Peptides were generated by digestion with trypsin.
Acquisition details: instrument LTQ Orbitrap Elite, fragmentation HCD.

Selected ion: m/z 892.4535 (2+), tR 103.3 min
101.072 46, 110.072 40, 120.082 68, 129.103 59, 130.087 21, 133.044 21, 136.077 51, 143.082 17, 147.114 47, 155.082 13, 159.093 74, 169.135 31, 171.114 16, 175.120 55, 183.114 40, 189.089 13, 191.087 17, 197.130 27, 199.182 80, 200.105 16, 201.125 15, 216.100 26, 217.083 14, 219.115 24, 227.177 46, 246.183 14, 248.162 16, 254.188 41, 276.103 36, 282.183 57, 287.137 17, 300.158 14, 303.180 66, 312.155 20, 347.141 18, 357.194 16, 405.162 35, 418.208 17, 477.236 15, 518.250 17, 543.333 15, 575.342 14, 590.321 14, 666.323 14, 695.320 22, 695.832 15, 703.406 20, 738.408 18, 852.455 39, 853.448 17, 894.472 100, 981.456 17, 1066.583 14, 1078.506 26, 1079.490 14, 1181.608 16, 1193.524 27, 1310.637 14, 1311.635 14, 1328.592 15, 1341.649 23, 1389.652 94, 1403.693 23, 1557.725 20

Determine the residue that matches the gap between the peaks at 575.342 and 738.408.
Gap 163.066: tyrosine (Y), residue mass 163.063.

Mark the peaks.
129.103 → y(1)-H2O
130.087 → y(1)-NH3
133.044 → imm. C(cam)
136.077 → imm. Y
147.114 → y(1)
199.182 → a(2)
227.177 → b(2)
246.183 → y(2)
575.342 → y(5)
738.408 → y(6)
852.455 → y(7)
1066.583 → y(9)
1181.608 → y(10)
1341.649 → y(11)
1557.725 → y(13)

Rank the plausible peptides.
{"LLSEC[+57.0215]DTINYSELVK": "90%"}

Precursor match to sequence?
Using the theoretical m/z of 892.4428, one obtains an error of +12.0 ppm.